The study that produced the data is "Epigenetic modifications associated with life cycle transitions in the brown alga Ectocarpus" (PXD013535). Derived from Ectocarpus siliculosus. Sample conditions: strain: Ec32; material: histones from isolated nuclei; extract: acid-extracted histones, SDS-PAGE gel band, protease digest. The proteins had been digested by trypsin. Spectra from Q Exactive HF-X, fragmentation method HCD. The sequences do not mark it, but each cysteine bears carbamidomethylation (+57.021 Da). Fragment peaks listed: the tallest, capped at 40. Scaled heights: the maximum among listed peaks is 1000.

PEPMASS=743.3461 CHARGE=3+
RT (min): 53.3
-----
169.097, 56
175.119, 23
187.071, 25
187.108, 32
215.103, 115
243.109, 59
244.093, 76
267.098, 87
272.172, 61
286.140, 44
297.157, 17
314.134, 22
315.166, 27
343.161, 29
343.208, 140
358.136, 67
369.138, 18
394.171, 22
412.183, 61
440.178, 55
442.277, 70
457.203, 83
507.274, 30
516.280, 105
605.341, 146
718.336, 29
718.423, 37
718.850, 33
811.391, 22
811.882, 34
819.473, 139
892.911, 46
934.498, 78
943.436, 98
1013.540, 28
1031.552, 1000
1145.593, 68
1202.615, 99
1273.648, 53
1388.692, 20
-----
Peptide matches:
* AGDVTYADVRGDEGVAEFSNR: highly likely
Formula: C93H142N28O36; Calculated mass: 2227.0142 Da; Error: +1.0 ppm; Share of listed intensity explained: 11%; Bond coverage: 6 of 20; Species: Ectocarpus siliculosus
Fragment assignments:
-----
169.097, 56 <n/a>
175.119, 23 <y(1)>
187.071, 25 <n/a>
187.108, 32 <n/a>
215.103, 115 <n/a>
243.109, 59 <n/a>
244.093, 76 <b(3)>
267.098, 87 <n/a>
272.172, 61 <n/a>
286.140, 44 <n/a>
297.157, 17 <n/a>
314.134, 22 <n/a>
315.166, 27 <a(4)>
343.161, 29 <b(4)>
343.208, 140 <n/a>
358.136, 67 <n/a>
369.138, 18 <n/a>
394.171, 22 <n/a>
412.183, 61 <n/a>
440.178, 55 <n/a>
442.277, 70 <n/a>
457.203, 83 <n/a>
507.274, 30 <n/a>
516.280, 105 <n/a>
605.341, 146 <n/a>
718.336, 29 <y(13)++>
718.423, 37 <n/a>
718.850, 33 <n/a>
811.391, 22 <y(15)++>
811.882, 34 <n/a>
819.473, 139 <n/a>
892.911, 46 <y(16)++>
934.498, 78 <n/a>
943.436, 98 <y(17)++>
1013.540, 28 <n/a>
1031.552, 1000 <n/a>
1145.593, 68 <n/a>
1202.615, 99 <n/a>
1273.648, 53 <n/a>
1388.692, 20 <n/a>
-----